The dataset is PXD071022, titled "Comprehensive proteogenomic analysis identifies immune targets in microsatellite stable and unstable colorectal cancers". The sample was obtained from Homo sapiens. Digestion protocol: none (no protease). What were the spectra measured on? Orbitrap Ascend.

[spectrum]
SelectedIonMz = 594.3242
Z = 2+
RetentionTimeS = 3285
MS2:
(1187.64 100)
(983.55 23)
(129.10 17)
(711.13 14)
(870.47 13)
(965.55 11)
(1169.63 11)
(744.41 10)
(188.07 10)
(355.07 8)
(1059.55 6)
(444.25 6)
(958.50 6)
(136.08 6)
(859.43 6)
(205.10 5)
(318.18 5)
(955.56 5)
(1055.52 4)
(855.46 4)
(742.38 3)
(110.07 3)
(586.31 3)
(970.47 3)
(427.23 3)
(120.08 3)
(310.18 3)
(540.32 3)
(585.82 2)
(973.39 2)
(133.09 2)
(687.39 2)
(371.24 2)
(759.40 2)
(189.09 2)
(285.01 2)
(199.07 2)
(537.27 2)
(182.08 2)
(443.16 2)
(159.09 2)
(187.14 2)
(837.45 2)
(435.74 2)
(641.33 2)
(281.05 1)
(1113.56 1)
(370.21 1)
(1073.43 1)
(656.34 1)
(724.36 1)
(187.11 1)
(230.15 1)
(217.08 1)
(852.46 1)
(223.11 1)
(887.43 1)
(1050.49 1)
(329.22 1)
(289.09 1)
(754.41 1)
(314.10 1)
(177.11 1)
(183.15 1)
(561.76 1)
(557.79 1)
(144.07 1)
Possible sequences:
- KTVDGPSGKLW	99%
Modifications: none
Calculated monoisotopic mass: 1186.6346 Da
Species: Homo sapiens
Neutral mass: 1186.634 Da
Residues the ladder does not order: P6-G8
Matched peaks:
m/z 205.10: y1 +W
m/z 318.18: y2 +L
m/z 687.39: y6
m/z 744.41: y7 +G
m/z 859.43: y8 +D
m/z 958.50: y9 +V
m/z 1059.55: y10 +T
m/z 230.15: b2 +KT
m/z 329.22: b3 +V
m/z 444.25: b4 +D
m/z 742.38: b8
m/z 870.47: b9 +K
m/z 435.74: b9++
m/z 983.55: b10 +L
m/z 724.36: b8-H2O
m/z 852.46: b9-H2O
m/z 427.23: b9-NH3++
m/z 965.55: b10-H2O
m/z 955.56: a10
m/z 1187.64: precursor
m/z 370.21: int. PSGK
m/z 159.09: imm W